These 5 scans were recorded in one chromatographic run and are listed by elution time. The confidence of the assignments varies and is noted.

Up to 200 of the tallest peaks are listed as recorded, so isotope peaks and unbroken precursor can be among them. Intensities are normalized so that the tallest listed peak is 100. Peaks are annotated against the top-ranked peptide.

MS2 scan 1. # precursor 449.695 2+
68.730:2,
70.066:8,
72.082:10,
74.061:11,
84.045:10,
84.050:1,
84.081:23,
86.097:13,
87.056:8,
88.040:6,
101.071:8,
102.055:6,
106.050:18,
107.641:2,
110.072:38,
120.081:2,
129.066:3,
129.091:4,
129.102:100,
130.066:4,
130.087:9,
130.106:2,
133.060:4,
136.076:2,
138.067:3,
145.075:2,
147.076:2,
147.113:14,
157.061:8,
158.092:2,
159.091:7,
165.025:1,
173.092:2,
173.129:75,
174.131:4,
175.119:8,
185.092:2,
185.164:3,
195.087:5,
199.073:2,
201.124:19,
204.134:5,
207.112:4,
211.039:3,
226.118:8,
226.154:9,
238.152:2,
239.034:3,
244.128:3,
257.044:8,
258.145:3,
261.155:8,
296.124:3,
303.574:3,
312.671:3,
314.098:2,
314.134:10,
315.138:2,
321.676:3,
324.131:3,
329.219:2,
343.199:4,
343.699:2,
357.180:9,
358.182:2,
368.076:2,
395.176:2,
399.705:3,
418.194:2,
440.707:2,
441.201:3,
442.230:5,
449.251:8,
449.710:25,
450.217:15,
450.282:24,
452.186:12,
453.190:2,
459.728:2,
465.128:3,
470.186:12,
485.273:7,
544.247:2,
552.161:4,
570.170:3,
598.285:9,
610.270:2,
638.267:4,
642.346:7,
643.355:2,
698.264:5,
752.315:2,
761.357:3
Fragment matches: y1 +S 106.050 | y2 +C[Trioxidation] 257.044 | y5 +PSE 570.170 | y6 +K 698.264 | b2 +TV 201.124 | b3 +K 329.219 | b6 +PSE 642.346 | b6(2+) 321.676 | y1-H2O 88.040 | y2-H2O 239.034 | y3-H2O 368.076 | y5-H2O 552.161 | b6-H2O(2+) 312.671 | a1 74.061 | a2 173.129 | internal PSE-H2O 296.124 | internal PSE 314.134 | internal KPSE 442.230 | internal PSEC[Trioxidation] 465.128 | P immonium 70.066 | V immonium 72.082 | E-H2O immonium 84.045 | K-NH3 immonium 84.081 | E immonium 102.055 | a2 13C 174.131 | internal PSE 13C 315.138
ID: TVKPSEC[Trioxidation]S
Chance of being right: 90%
Residues whose order the peaks leave open: T1-V2, P4-E6

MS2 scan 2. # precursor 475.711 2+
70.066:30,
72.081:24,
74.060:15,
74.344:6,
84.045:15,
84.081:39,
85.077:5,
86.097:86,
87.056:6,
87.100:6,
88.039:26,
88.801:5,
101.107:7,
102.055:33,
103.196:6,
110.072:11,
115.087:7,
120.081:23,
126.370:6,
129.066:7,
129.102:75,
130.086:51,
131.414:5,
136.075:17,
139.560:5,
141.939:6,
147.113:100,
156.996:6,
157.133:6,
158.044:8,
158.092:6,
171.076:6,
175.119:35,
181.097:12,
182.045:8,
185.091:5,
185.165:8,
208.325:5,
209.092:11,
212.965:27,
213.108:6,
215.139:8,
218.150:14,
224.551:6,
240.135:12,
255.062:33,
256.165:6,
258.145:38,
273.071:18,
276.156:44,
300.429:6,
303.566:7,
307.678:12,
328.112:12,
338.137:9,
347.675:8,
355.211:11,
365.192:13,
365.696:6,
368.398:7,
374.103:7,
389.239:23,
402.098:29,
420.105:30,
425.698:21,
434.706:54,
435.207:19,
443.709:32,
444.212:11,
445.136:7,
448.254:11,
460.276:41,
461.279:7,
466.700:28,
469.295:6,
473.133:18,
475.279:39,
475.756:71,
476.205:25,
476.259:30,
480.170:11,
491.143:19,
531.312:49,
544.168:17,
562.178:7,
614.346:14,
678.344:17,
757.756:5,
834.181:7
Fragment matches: y1 +K 147.113 | y2 +E 276.156 | y3 +L 389.239 | y4 +A 460.276 | y5 +A 531.312 | y6 +M[Oxidation] 678.344 | b1 +[Formyl]-E 158.044 | b2 +D 273.071 | b3 +M[Oxidation] 420.105 | b4 +A 491.143 | b5 +A 562.178 | y1-H2O 129.102 | y1-NH3 130.086 | y2-H2O 258.145 | y6-CH4SO 614.346 | b2-H2O 255.062 | b3-H2O 402.098 | b4-H2O 473.133 | b5-H2O 544.168 | parent-CH4SO(2+) 443.709 | parent-H2O(2+) 466.700 | internal AAL 256.165 | E-H2O immonium 84.045 | K-NH3 immonium 84.081 | L/I immonium 86.097 | D immonium 88.039 | K immonium 101.107 | E immonium 102.055 | L/I immonium 13C 87.100 | parent-CH4SO(2+) 13C 444.212 | y4 13C 461.279
ID: [Formyl]-EDM[Oxidation]AALEK
Chance of being right: 85%
Residues whose order the peaks leave open: none

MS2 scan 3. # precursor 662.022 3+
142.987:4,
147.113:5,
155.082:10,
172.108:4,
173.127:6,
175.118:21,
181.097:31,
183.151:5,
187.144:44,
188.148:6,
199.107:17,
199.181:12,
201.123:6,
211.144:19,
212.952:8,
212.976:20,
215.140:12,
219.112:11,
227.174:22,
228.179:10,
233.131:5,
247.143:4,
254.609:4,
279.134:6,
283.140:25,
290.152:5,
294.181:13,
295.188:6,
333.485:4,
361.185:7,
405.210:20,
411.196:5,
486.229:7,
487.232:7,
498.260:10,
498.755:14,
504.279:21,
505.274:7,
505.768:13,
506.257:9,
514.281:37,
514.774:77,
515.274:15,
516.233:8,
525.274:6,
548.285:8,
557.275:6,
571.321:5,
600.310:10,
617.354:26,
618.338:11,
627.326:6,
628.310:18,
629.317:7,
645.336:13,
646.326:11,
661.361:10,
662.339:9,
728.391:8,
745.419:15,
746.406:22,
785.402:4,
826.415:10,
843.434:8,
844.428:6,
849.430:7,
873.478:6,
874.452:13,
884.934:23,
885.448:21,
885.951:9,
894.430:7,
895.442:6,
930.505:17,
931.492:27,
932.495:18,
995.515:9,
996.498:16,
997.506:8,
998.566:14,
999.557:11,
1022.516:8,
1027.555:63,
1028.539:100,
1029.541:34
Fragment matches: y1 +R 175.118 | y3 +TE 405.210 | y4 +V 504.279 | y5 +L 617.354 | y6 +Q 745.419 | y7 +Q 873.478 | y8 +G 930.505 | y9 +P 1027.555 | y9(2+) 514.281 | b2 +FA 219.112 | b3 +A 290.152 | b4 +A 361.185 | b7 +N[Deamidated]GI 646.326 | y6-NH3 728.391 | y9-H2O(2+) 505.274 | y9-NH3(2+) 505.768 | y14-NH3(2+) 746.406 | b7-H2O 628.310 | b9-H2O 826.415 | internal PGQ 283.140 | internal PGQQ 411.196 | b7-H2O 13C 629.317
ID: FAAAN[Deamidated]GIPTIPGQQLVTER
Chance of being right: 25%
Runners-up: FAAANGIPTIPGQ[Deamidated]QLVTER (25%); FAAANGIPTIPGQQLVTER picked at isotope +1 (20%); FAAANGIPTIPGQQ[Deamidated]LVTER (20%)

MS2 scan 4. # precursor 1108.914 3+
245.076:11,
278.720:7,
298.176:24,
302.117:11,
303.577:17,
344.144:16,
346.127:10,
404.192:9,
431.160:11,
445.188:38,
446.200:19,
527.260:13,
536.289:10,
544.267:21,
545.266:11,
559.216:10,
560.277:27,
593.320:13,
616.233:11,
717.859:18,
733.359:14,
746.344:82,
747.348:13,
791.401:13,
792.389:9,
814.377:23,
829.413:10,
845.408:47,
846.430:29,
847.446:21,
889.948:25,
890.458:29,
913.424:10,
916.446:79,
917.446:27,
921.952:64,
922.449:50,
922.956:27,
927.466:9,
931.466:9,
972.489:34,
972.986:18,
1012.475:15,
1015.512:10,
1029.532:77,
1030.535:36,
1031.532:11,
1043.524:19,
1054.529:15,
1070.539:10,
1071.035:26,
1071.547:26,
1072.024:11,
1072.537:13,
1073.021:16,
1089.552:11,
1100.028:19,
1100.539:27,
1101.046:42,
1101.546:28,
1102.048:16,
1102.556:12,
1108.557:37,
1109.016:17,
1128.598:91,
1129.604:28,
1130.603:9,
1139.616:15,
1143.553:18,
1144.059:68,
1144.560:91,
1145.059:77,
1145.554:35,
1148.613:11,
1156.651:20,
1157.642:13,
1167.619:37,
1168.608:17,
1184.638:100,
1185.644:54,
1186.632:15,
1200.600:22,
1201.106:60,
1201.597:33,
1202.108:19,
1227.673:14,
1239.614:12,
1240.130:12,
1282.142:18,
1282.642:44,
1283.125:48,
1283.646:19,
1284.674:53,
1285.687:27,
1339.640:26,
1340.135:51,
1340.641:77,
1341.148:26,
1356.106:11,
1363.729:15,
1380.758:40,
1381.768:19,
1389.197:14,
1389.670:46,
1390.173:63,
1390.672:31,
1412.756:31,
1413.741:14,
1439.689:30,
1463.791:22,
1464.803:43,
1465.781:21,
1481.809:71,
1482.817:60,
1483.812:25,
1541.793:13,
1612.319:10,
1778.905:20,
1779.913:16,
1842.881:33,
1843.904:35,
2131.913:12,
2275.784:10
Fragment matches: y3 +NDR 404.192 | y5 +GV 560.277 | y7 +GE 746.344 | y8 +V 845.408 | y9 +A 916.446 | y10 +I 1029.532 | y11 +V 1128.598 | y12 +V 1227.673 | y13 +G 1284.674 | y15 +GA 1412.756 | y16 +E 1541.793 | y19 +PGM[Oxidation] 1842.881 | y19(2+) 921.952 | y20(2+) +T 972.489 | y22(2+) +PV 1070.539 | y25(2+) +PQL 1239.614 | b6 733.359 | b7 +L 846.430 | b9(2+) +PQ 536.289 | b10 +L 1184.638 | b12 +PV 1380.758 | b13 +T 1481.809 | b24(2+) 1240.130 | y19-CH4SO 1778.905 | y19-CH4SO(2+) 889.948 | y19-NH3(2+) 913.424 | b7-NH3 829.413 | b9-NH3 1054.529 | b10-NH3 1167.619 | b12-NH3 1363.729 | b13-H2O 1463.791 | b13-NH3 1464.803 | b21-H2O(2+) 1089.552 | a10 1156.651 | internal PVT 298.176 | internal PGM[Oxidation] 302.117 | internal PGM[Oxidation]E 431.160 | internal PGM[Oxidation]EGA 559.216 | y7 13C 747.348 | y9 13C 917.446 | y19(2+) 13C 922.449 | y19(2+) 13C2 922.956 | y20(2+) 13C 972.986 | y10 13C 1030.535 | y10 13C2 1031.532 | y22(2+) 13C 1071.035 | y11 13C 1129.604 | y11 13C2 1130.603 | b10 13C 1185.644 | y13 13C 1285.687 | b12 13C 1381.768 | b13 13C 1482.817 | b13 13C2 1483.812 | y19-CH4SO 13C 1779.913
ID: QGLYDRLPQLPVTPGM[Oxidation]EGAGVVIAVGEGVNDR picked at isotope +1
Chance of being right: 80%
Runners-up: QGLYDRLPQLPVTP[Oxidation]GMEGAGVVIAVGEGVNDR picked at isotope +1 (20%)

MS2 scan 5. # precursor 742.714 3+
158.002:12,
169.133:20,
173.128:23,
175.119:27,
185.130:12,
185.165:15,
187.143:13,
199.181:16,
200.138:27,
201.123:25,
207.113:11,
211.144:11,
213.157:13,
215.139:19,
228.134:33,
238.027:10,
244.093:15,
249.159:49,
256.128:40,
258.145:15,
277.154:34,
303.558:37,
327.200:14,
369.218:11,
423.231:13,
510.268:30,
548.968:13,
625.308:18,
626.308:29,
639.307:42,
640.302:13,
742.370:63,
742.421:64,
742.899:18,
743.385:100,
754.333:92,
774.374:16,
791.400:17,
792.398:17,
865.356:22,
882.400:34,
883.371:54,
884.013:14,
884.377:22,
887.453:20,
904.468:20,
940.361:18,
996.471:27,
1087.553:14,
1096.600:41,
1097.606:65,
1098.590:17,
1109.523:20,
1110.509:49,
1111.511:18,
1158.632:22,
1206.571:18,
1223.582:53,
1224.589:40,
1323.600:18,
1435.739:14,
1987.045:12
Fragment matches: y1 +R 175.119 | y3 +FT 423.231 | y4 +S 510.268 | y5 +E 639.307 | y6 +D 754.333 | y7 +Q[Deamidated] 883.371 | y8 +L 996.471 | y9 +N 1110.509 | y10 +L 1223.582 | y12 +LV 1435.739 | b2 +IY 277.154 | b7 791.400 | b8 +L 904.468 | y7-H2O 865.356 | y10-NH3 1206.571 | b7-NH3 774.374 | b8-NH3 887.453 | a2 249.159 | internal LV-CO 185.165 | internal LT-CO 187.143 | internal NL-CO 200.138 | internal LV 213.157 | internal LT 215.139 | internal NL 228.134 | internal NLV 327.200 | b7 13C 792.398 | y7 13C 884.377 | y9 13C 1111.511 | y10 13C 1224.589
ID: IYLTADNLVLNLQ[Deamidated]DESFTR
Chance of being right: 85%
Runners-up: IYLTADNLVLN[Deamidated]LQDESFTR (15%)
Residues whose order the peaks leave open: I1-Y2, L3-N7, F17-T18

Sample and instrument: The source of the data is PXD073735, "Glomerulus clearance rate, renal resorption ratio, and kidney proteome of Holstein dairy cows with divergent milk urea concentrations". The sample was taken from Bos taurus. Conditions of this sample: strain: German Holstein; material: kidney cortex and medulla; medium: total mixed ration, 15% crude protein. The protease used was trypsin. Acquired on Q Exactive HF.